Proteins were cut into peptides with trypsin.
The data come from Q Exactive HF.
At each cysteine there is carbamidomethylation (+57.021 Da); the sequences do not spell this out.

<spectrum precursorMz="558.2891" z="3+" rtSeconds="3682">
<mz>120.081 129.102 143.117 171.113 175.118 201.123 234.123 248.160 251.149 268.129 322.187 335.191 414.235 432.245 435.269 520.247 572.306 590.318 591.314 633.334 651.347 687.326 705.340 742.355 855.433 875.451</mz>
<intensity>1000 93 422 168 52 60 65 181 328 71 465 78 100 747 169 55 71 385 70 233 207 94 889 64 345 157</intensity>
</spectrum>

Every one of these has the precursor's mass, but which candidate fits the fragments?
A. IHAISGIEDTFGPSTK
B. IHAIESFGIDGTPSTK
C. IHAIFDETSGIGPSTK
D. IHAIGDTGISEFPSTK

Option B: IHAIESFGIDGTPSTK. Ion matches (b and y): 6 for A, 11 for B, 6 for C and 6 for D.

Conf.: firm, 99%
Peaks accounted for: 120.081: immonium F, 129.102: y1-H2O, 143.117: int(GI-CO), 171.113: int(GI), 248.160: y2, 251.149: b2, 322.187: b3, 335.191: y3, 414.235: y4-H2O, 432.245: y4, 435.269: b4, 572.306: y6-H2O, 590.318: y6, 633.334: b6-H2O, 651.347: b6, 687.326: y7-H2O, 705.340: y7, 855.433: b8, 875.451: y9